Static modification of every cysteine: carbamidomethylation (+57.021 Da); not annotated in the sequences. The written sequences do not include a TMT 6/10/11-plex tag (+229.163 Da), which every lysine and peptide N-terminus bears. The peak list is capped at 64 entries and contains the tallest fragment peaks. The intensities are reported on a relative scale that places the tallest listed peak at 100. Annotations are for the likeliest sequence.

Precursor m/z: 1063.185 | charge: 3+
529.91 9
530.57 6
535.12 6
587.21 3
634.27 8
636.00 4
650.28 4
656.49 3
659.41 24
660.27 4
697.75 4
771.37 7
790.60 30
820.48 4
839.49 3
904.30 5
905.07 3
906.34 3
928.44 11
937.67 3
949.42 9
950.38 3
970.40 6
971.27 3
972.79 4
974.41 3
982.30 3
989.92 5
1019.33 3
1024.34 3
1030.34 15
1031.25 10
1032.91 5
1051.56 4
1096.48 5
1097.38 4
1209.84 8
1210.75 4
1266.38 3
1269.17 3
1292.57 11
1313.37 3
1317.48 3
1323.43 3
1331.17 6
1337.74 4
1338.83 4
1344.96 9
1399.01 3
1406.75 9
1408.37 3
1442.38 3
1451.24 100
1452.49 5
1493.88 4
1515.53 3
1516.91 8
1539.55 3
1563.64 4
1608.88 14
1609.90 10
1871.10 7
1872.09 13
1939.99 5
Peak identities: 656.49 y5 | 529.91 y8^2 | 1317.48 y11 | 659.41 y11^2 | 790.60 y13^2 | 989.92 y17^2 | 535.12 b3 | 634.27 b4 | 820.48 b5 | 949.42 b6 | 1096.48 b7 | 1209.84 b8 | 1337.74 b9 | 1493.88 b11 | 1608.88 b12 | 1871.10 b14 | 1344.96 b21^2 | 928.44 y7-NH3 | 950.38 b6+i | 1097.38 b7+i | 1210.75 b8+i | 1609.90 b12+i
Assignment: FSAVWEFIQGVDFDGSDICERPDLR (99%)
Monoisotopic mass: 3186.5283 Da
Bonds covered: 13 of 24
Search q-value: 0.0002
From protein: Alpha-galactosidase (PAPYR_53, A0ABQ8V192)
Location: 6-30
Precursor neutral mass: 3186.533 Da

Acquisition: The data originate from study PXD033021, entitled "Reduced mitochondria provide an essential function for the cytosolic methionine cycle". The origin of the sample is Paratrimastix pyriformis. Sample details: material: cells; tmt channels: differential centrifugation subcellular fractions (LOPIT). Enzymatic digestion was performed using trypsin. Data were collected with CID fragmentation on Orbitrap Fusion. Fragment m/z values are accurate only to about 0.5.